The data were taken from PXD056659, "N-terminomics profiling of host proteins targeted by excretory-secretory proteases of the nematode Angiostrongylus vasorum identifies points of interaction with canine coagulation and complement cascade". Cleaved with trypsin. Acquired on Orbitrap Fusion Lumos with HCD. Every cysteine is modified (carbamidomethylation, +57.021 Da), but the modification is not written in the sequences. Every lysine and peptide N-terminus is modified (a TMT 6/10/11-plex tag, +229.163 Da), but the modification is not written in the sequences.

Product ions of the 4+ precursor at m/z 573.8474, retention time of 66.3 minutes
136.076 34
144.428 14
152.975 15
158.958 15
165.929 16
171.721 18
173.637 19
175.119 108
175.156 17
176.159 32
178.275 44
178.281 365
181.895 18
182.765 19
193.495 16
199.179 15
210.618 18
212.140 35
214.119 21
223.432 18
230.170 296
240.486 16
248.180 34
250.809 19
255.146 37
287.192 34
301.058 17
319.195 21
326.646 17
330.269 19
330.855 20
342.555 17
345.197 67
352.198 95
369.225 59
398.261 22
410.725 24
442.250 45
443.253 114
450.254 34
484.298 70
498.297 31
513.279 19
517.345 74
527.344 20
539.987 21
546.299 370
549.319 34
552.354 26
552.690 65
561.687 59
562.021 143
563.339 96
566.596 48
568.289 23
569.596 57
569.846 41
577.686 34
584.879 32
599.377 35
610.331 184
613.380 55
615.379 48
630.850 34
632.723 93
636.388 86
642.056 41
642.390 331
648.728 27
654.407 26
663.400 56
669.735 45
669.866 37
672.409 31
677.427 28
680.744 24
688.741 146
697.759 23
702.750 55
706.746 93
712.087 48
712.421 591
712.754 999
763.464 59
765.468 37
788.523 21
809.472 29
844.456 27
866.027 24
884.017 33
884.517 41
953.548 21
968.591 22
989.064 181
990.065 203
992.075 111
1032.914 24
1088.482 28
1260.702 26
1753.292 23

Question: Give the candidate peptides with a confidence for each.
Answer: GYIIKYEKPGSPPR
Probability correct: 99%

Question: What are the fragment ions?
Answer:
175.12,y1 +R
369.23,y3 +PP
513.28,y5 +GS
610.33,y6 +P
484.30,y7^2 +K
287.19,b1 +G
450.25,b2 +Y
563.34,b3 +I
517.35,b5^2 +IK
663.40,b7^2 +YE
561.69,b8^3 +K
642.06,b11^3 +PGS
255.15,y2-NH3
352.20,y3-NH3
569.60,p-NH3^4
136.08,immonium Y
230.17,cleaved tag
569.85,p-NH3^4 isotope

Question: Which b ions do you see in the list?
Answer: b1, b2, b3, b5, b7, b8 and b11.

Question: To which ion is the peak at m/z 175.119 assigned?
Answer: The signal at m/z 175.119 corresponds to y1, namely the last residue (R), charge 1+.

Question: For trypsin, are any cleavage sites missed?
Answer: Uncut after K5; total 1.